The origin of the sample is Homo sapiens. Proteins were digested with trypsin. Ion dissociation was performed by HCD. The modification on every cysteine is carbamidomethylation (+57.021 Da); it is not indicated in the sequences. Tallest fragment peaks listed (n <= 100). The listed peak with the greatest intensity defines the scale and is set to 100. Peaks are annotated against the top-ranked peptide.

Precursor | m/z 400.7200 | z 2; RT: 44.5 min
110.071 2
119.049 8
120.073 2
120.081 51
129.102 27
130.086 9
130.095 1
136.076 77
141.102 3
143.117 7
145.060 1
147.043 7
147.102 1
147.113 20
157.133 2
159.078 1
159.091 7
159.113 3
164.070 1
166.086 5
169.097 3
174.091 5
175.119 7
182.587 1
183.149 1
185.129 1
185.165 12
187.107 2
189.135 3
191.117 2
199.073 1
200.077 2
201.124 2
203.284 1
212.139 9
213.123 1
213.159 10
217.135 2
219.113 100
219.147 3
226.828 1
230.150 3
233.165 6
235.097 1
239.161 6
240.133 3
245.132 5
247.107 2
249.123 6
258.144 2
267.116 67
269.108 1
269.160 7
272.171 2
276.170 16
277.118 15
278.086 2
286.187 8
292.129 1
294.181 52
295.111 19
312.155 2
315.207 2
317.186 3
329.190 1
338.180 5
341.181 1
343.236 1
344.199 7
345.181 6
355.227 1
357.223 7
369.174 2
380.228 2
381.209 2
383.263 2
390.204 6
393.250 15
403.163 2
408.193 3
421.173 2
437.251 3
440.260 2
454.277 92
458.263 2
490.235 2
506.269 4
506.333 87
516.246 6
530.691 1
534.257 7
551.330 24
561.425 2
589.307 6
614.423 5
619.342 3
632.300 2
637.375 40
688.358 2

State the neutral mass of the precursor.
The expression (m/z − 1.00728) × 2 evaluates to 799.425 Da.

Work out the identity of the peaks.
147.113 -> y1, 294.181 -> y2, 393.250 -> y3, 506.333 -> y4, 637.375 -> y5, 295.111 -> b2, 408.193 -> b3, 129.102 -> y1-H2O, 130.086 -> y1-NH3, 276.170 -> y2-H2O, 267.116 -> a2, 185.165 -> internal-LV-CO, 213.159 -> internal-LV, 217.135 -> internal-ML-CO, 245.132 -> internal-ML, 344.199 -> internal-MLV, 120.081 -> imm(F), 136.076 -> imm(Y)

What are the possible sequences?
1) YMLVFK - 0.90

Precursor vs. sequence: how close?
From the calculated m/z, 400.7224, an error of -6.0 ppm follows.

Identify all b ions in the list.
b2 and b3.

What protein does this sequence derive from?
Exostosin-1 (EXT1, Q16394), residues 262 to 267.